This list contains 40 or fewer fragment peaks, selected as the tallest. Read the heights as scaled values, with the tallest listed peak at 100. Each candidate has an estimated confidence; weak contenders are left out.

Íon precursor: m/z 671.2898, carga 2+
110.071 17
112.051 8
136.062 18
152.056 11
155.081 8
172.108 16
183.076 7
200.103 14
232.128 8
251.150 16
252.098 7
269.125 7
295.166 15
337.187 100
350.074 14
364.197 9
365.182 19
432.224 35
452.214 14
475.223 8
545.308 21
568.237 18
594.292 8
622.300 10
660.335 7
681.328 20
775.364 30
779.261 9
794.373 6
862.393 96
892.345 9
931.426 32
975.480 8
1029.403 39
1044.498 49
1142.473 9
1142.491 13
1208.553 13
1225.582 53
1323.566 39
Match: QAS(ph)LSDDIHLY
Conf.: 0.99
Mods: phosphorylation on S3 | Mass error: +0.1 ppm | Cleavages seen: 8 of 10 | Observed mass: 1340.565 Da | Termini: one end was not made by the enzyme | Order not shown by the fragments: Q1-A2, L10-Y11
Annotation: 110.07 [imm(H)], 172.11 [a2+], 183.08 [b2-NH3+], 200.10 [b2+], 251.15 [internal-IH], 269.13 [b3-H3PO4+], 295.17 [y2+], 350.07 [b3-NH3+], 432.22 [y3+], 475.22 [b9-H3PO4++], 545.31 [y4+], 622.30 [precursor-H3PO4++], 660.34 [y5+], 775.36 [y6+], 779.26 [b7-H2O+], 862.39 [y7+], 892.35 [b8-H2O+], 975.48 [y8+], 1029.40 [b9-H2O+], 1044.50 [y9-H3PO4+], 1142.47 [y9+], 1142.49 [b10-H2O+]

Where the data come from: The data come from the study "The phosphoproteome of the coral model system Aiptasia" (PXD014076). Sample origin: Exaiptasia diaphana. For digestion, trypsin was used. The peak lists were processed by MaxQuant, which moves fragments of known charge to their 1+ m/z.